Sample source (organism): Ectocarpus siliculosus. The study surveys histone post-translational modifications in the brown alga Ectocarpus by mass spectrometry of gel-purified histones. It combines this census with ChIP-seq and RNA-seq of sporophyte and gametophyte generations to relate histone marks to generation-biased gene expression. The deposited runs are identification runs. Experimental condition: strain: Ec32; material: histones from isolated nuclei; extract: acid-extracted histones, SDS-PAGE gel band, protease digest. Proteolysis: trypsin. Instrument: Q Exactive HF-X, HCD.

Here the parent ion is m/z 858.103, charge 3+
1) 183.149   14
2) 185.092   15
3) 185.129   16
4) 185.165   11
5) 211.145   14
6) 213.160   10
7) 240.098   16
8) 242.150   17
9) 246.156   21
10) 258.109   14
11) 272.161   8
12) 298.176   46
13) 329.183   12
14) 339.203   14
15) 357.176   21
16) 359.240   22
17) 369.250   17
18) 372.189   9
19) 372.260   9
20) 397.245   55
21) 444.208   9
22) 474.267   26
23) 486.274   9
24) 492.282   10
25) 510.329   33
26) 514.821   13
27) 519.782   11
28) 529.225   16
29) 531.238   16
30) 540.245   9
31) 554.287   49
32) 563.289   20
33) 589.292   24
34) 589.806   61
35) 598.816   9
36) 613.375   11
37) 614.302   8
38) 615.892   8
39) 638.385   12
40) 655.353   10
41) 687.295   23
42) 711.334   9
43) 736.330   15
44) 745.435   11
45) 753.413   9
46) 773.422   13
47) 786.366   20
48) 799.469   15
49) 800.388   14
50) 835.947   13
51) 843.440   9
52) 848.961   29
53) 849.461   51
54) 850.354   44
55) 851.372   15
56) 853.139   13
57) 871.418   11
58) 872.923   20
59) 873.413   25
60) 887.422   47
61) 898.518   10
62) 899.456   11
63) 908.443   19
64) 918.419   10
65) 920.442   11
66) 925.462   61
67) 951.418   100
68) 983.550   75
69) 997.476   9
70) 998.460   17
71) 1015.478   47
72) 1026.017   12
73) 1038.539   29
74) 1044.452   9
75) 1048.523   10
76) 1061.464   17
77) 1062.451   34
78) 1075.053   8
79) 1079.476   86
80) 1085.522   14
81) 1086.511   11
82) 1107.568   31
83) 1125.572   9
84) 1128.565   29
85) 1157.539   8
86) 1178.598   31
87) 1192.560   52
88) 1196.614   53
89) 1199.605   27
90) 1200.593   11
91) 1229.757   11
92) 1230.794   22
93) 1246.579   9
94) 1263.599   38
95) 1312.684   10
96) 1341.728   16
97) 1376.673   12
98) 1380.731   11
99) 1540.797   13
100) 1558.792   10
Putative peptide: SPLVIGADGDISALAIQTNM(ox)DDLAR - 0.99
Monoisotopic mass: 2571.2850 Da | Explained intensity: 57% | Bond coverage: 19 of 24 | Source protein: fructose-bisphosphate aldolase (FBA1, D7FPZ7) | Protein's organism: Ectocarpus siliculosus | Order not shown by the fragments: S1-P2, G6-A7, G9-D10, T18-N19, A24-R25
Annotated peaks: y2 at 246.156 | y3 at 359.240 | y4 at 474.267 | y5 at 589.292 | y6 at 736.330 | y8 at 951.418 | y9 at 1079.476 | y9(2+) at 540.245 | y10 at 1192.560 | y11 at 1263.599 | y12 at 1376.673 | b2 at 185.092 | b3 at 298.176 | b4 at 397.245 | b5 at 510.329 | b7 at 638.385 | b8 at 753.413 | b10 at 925.462 | b11 at 1038.539 | b12 at 1125.572 | b13 at 1196.614 | b15 at 1380.731 | y8-CH4SO at 887.422 | y9-CH4SO at 1015.478 | y9-H2O at 1061.464 | y9-NH3 at 1062.451 | y9-H2O(2+) at 531.238 | y10-CH4SO at 1128.565 | y11-CH4SO at 1199.605 | y11-NH3 at 1246.579 | y12-CH4SO at 1312.684 | y16-H2O(2+) at 872.923 | y16-NH3(2+) at 873.413 | b12-H2O at 1107.568 | b13-H2O at 1178.598 | a4 at 369.250 | int PL-CO at 183.149 | int AL at 185.129 | int LV-CO at 185.165 | int PL at 211.145 | int LV at 213.160 | int IQ at 242.150 | int ISA at 272.161 | int IGAD at 357.176